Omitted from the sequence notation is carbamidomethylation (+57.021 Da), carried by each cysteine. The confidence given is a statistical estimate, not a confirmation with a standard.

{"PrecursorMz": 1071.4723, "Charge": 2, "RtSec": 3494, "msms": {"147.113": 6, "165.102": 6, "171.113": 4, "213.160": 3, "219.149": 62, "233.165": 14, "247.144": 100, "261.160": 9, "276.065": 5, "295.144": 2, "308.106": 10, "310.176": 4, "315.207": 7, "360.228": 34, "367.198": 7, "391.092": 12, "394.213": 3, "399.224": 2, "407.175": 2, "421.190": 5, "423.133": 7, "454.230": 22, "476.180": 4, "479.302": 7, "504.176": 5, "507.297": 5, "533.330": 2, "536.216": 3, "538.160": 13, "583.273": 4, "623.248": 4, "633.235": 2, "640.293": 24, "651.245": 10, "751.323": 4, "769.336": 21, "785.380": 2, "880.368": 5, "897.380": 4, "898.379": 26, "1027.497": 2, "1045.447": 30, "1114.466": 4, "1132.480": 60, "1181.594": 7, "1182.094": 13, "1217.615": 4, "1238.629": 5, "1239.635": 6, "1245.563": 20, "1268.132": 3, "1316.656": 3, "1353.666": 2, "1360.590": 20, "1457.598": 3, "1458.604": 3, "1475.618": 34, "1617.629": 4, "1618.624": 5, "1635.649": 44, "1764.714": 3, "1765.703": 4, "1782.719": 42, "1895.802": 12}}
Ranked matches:
* FVIFCDDLSFEEGESGYK (high, 99%)
Mods: only the fixed ones | Explained intensity: 88% | Bonds covered: 16 of 17 | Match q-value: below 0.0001 | Species: Cupriavidus necator
Marked peaks:
247.144 → b2
219.149 → a2
1132.480 → y10
1635.649 → y14
1782.719 → y15
360.228 → b3
1475.618 → y13
1045.447 → y9
898.379 → y8
640.293 → y6
454.230 → y4
769.336 → y7
1360.590 → y12
1245.563 → y11
233.165 → internal IF-CO
538.160 → internal FCDD
391.092 → internal CDD
1895.802 → y16
308.106 → internal FC
261.160 → internal IF
367.198 → y3
423.133 → internal FCD
479.302 → a4
147.113 → y1
504.176 → internal CDDL
1618.624 → y14-NH3
421.190 → internal IFC
276.065 → internal CD
507.297 → b4
880.368 → y8-H2O
583.273 → y5
1617.629 → y14-H2O
1114.466 → y10-H2O
897.380 → b7
751.323 → y7-H2O
1765.703 → y15-NH3
310.176 → y2
1458.604 → y13-H2O isotope
1764.714 → y15-H2O
1457.598 → y13-H2O
213.160 → internal VI
536.216 → internal IFCD

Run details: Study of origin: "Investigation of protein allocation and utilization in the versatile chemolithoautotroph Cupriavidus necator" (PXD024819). The sample under study is from Cupriavidus necator H16. Conditions of this sample: strain: H16 (DSM 428); genome: GCA_000009285.2; material: whole cells; setting: chemostat steady state; medium: minimal medium, ammonium limitation (fructose carbon source); dilution rate: 0.20 per hour. Proteolysis was carried out with trypsin. Instrument used: Q Exactive HF. Fragmentation used: HCD.